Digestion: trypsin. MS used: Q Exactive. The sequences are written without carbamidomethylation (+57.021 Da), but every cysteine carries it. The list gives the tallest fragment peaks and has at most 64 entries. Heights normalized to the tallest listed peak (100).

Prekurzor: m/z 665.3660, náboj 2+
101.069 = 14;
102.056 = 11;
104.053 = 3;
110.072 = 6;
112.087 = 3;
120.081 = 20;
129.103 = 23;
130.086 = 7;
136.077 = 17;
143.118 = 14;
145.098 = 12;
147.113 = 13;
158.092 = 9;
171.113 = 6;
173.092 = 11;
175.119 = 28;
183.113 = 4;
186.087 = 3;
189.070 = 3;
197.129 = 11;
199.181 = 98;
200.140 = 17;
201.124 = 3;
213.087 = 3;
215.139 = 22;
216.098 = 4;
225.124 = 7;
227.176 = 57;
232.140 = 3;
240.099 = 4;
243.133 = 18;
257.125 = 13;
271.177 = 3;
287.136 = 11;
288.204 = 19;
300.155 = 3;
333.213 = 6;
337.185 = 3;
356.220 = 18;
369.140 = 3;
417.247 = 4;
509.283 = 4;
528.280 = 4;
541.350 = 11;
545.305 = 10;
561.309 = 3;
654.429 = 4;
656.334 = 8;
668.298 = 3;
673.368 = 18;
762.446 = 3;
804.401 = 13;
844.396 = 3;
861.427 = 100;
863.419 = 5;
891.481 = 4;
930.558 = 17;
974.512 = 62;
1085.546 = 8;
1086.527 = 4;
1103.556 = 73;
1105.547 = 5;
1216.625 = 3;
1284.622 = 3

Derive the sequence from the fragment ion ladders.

The precursor has m/z 665.3660 and charge 2+, which gives a neutral mass of 1328.717 Da.

y series read C-terminus first; origin at water plus a proton (19.018):
y1 175.119: +156.101 = R
y2 288.204: +113.085 = L/I
y3 417.247: +129.043 = E
y4 545.305: +128.058 = Q
y5 673.368: +128.063 = Q
y6 804.401: +131.033 = M
y7 861.427: +57.026 = G
y8 974.512: +113.085 = L/I
y9 1103.556: +129.044 = E
From the last y ion to the intact peptide (MH+): 226.17 = tentatively L/I + L/I

Series: b; read from: N-terminus; start: a proton (1.007):
b2 227.176: +226.169 = tentatively L/I + L/I
b3 356.220: +129.044 = E

That gives <226.169>ELGMQQELR; these steps do not settle the rest. L is written for L/I.

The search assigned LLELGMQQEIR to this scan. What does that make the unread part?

Gap 226.169 -> LL (226.168)
Total: 1328.712 Da calculated, 1328.717 Da from the precursor.

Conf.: 99%
Peaks accounted for:
ion	m/z
Imm-E	102.056
Imm-M	104.053
Imm-R-NH3	112.087
LG-CO internal	143.118
y1-NH3	158.092
LG internal	171.113
y1	175.119
GM internal	189.070
a2	199.181
LE-CO internal	215.139
LE-H2O internal	225.124
b2	227.176
LE internal	243.133
QQ internal	257.125
y2-NH3	271.177
y2	288.204
ELG internal	300.155
y5²⁺	337.185
b3	356.220
y3	417.247
y4-NH3	528.280
y4	545.305
y5-NH3	656.334
y5	673.368
y6	804.401
y7-NH3	844.396
y7	861.427
y8	974.512
y9-H2O	1085.546
y9-NH3	1086.527
y9	1103.556